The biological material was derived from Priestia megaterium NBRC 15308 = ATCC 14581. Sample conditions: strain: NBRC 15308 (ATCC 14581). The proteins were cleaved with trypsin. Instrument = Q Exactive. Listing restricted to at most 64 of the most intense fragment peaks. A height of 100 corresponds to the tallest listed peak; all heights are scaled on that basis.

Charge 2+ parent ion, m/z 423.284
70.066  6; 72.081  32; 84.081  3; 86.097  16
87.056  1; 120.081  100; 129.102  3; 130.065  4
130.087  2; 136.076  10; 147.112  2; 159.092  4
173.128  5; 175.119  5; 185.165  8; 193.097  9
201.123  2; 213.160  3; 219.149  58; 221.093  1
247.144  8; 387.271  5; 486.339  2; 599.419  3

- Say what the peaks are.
  175.12 = y1 +R | 387.27 = y3 +LV | 486.34 = y4 +V | 599.42 = y5 +L | 247.14 = b2 +FV | 219.15 = a2 | 185.17 = VL-CO internal | 213.16 = VL internal | 72.08 = Imm-V | 86.10 = Imm-L/I | 120.08 = Imm-F

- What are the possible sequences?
  FVLVLVR
Estimated confidence: 95%

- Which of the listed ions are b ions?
  b2.

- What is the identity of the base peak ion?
  The identity of the m/z 120.081 peak is Imm-F: the immonium ion of phenylalanine.

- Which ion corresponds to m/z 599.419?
  m/z 599.419 represents y5, namely the last 5 residues (LVLVR), charge 1+.

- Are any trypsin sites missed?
  There are none.